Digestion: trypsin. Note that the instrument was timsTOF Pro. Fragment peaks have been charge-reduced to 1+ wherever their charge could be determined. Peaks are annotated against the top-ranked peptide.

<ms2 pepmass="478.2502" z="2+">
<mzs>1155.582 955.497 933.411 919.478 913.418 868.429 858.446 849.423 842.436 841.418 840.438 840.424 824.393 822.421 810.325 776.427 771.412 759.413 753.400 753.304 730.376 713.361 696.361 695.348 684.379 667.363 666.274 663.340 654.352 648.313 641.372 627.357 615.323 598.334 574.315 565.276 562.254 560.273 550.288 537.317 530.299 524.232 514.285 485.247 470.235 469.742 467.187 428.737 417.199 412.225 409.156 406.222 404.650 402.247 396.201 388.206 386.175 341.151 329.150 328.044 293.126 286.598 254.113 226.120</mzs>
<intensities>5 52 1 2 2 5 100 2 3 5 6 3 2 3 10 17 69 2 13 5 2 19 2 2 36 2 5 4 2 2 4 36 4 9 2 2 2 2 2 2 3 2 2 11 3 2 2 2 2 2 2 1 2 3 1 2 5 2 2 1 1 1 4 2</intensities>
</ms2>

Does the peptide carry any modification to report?
None.

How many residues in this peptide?
9 residues long.

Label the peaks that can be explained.
226.12 is int PQ, 254.11 is b3-H2O+, 329.15 is b4+, 402.25 is y3+, 469.74 is precursor-NH3++, 530.30 is y4+, 627.36 is y5+, 667.36 is y6-NH3+, 684.38 is y6+, 753.40 is y7-H2O+, 771.41 is y7+, 840.44 is y8-H2O+, 841.42 is y8-NH3+, 858.45 is y8+, 955.50 is precursor+

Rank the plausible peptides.
PSSGPQNLR - 0.99

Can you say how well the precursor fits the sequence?
The calculated m/z comes out at 478.2514, for an error of -2.6 ppm.

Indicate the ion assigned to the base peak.
Identity of m/z 858.446: y8+ - the last 8 residues (SSGPQNLR), charge 1+.

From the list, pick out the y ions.
y3, y4, y5, y6, y7 and y8.

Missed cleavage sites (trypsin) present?
It has none.